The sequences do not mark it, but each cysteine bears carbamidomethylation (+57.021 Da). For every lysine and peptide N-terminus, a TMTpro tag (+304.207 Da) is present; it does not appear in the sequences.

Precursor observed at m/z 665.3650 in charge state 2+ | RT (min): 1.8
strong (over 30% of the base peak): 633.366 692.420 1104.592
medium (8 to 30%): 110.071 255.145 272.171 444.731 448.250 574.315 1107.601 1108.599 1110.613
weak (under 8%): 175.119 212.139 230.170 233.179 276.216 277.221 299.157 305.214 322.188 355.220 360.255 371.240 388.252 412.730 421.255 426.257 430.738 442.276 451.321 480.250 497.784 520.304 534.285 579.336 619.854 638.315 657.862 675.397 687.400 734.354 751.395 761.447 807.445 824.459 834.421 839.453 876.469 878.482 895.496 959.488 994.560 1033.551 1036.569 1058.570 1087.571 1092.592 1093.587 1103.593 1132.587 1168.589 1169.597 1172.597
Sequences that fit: {"M(ox)ADLHAVPR": 0.99}
Modifications: oxidation on M1
Calculated monoisotopic mass: 1328.7195 Da
Precursor error: -3.1 ppm
Backbone bonds with an ion: 8 of 8
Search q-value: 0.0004
Protein's organism: Homo sapiens
Observed mass: 1328.715 Da
Residues whose order the peaks leave open: none
Identified fragments: 175.119 is y1+, 272.171 is y2+, 371.240 is y3+, 442.276 is y4+, 579.336 is y5+, 692.420 is y6+, 807.445 is y7+, 878.482 is y8+, 638.315 is b3+, 751.395 is b4+, 444.731 is b5++, 959.488 is b6+, 480.250 is b6++, 1058.570 is b7+, 255.145 is y2-NH3+, 675.397 is y6-NH3+, 430.738 is y8-H2O++, 574.315 is b3-CH4SO+, 687.400 is b4-CH4SO+, 824.459 is b5-CH4SO+, 895.496 is b6-CH4SO+, 994.560 is b7-CH4SO+, 633.366 is precursor-CH4SO++, 322.188 is int(LHA), 421.255 is int(LHAV), 110.071 is immonium H, 305.214 is cleaved tag

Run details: The sample derives from Homo sapiens. Sample details: run type: fraction series; material: spinal cord tissue; extract: high-pH reversed-phase peptide fraction; fraction: 62. The sample was digested using trypsin. Instrument: Orbitrap Astral (fragmentation by HCD).